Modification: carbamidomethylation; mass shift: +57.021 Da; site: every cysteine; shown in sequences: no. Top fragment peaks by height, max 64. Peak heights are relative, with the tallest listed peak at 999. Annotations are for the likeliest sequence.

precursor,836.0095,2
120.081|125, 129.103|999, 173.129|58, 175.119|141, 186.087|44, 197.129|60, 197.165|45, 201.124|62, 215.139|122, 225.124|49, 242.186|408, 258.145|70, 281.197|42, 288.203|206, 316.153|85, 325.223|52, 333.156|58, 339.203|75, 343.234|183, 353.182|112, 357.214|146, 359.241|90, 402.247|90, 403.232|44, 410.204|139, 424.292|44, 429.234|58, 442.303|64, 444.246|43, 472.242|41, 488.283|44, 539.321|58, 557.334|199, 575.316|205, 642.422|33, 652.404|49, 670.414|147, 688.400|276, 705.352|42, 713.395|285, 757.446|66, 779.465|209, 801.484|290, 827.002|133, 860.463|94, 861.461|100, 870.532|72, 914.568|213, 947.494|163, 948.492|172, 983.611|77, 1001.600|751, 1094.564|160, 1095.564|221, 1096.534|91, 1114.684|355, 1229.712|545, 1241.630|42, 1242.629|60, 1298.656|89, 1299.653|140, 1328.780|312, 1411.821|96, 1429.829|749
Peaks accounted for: 173.129: int(TV-CO); 175.119: y1; 201.124: int(TV); 242.186: b2; 288.203: y2; 316.153: int(TVD); 325.223: b3-H2O; 343.234: b3; 359.241: y3; 424.292: b4-H2O; 429.234: int(TVDI); 442.303: b4; 444.246: int(KTVD); 488.283: y4; 539.321: b5-H2O; 557.334: b5; 575.316: y5; 642.422: a6; 652.404: b6-H2O; 670.414: b6; 688.400: y6; 757.446: b7; 779.465: y14^2; 801.484: y7; 827.002: precursor-H2O^2; 870.532: b8; 914.568: y8; 983.611: b9; 1001.600: y9; 1114.684: y10; 1229.712: y11; 1328.780: y12; 1411.821: y13-H2O; 1429.829: y13
Proposed peptides:
1. IKTVDISLILSEAIR: 99%
Calculated mass: 1669.9978 Da
Error: +4.0 ppm
From protein: Phosphoribosyl pyrophosphate synthase-associated protein 1 (PRPSAP1, Q14558)
Position in protein: 323-337
Neutral mass: 1670.004 Da

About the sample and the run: The sample analysed here came from Homo sapiens. Cleaved with trypsin. Fragmentation was done with HCD.